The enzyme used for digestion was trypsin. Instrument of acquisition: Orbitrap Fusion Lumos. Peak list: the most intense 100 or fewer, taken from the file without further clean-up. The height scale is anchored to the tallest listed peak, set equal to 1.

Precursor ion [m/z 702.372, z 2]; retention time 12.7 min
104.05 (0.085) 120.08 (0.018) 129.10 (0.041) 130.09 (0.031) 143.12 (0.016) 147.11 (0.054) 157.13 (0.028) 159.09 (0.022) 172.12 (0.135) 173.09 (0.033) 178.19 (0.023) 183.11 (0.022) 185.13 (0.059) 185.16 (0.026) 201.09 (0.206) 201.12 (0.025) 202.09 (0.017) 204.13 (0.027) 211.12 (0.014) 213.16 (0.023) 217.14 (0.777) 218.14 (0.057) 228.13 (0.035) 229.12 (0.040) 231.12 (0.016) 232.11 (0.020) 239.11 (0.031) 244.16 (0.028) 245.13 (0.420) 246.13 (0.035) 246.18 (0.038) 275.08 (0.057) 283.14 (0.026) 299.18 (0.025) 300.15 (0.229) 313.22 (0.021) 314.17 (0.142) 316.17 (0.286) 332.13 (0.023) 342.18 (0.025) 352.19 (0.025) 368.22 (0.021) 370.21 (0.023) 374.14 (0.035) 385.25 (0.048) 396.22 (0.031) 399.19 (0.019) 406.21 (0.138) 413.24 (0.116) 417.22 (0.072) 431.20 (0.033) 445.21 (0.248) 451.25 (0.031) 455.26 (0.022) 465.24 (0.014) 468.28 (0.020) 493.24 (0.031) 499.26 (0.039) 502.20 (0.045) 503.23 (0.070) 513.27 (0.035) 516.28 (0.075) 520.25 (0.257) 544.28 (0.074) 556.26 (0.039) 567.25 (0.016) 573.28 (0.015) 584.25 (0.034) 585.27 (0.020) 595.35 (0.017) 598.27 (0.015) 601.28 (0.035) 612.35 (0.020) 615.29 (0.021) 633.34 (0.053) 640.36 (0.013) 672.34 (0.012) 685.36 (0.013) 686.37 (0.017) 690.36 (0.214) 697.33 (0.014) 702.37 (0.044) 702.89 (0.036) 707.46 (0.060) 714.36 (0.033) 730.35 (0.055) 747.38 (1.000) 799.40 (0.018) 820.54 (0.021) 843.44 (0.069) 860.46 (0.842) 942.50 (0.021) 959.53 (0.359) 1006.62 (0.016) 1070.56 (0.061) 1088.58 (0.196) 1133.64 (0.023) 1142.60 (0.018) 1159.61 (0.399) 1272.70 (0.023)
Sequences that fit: {"MLAEVLGGINC(cam)VK": "confident, 99%"}
Modified residues: carbamidomethylation on C11 | Molecular formula: C60H106N16O18S2 | Bonds covered: 12 of 12 | Order not shown by the fragments: none
Fragment annotation: Imm-M 104.05; y1-H2O 129.10; y1-NH3 130.09; y1 147.11; internal LA-CO 157.13; internal AE-CO 173.09; internal LA 185.13; internal VL-CO 185.16; internal AE 201.09; internal EV-CO 201.12; internal AE iso1 202.09; internal VL 213.16; a2 217.14; a2 iso1 218.14; internal IN 228.13; internal EV 229.12; b2 245.13; b2 iso1 246.13; y2 246.18; internal NC(cam) 275.08; internal AEV 300.15; internal LAE 314.17; b3 316.17; internal GGIN 342.18; y3 406.21; internal LAEV 413.24; a4 417.22; b4 445.21; y4-NH3 503.23; a5 516.28; y4 520.25; b5 544.28; y5 633.34; y6 690.36; precursor^2 702.37; y7-NH3 730.35; y7 747.38; y8-NH3 843.44; y8 860.46; y9 959.53; y10-H2O 1070.56; y10 1088.58; y11 1159.61; y12 1272.70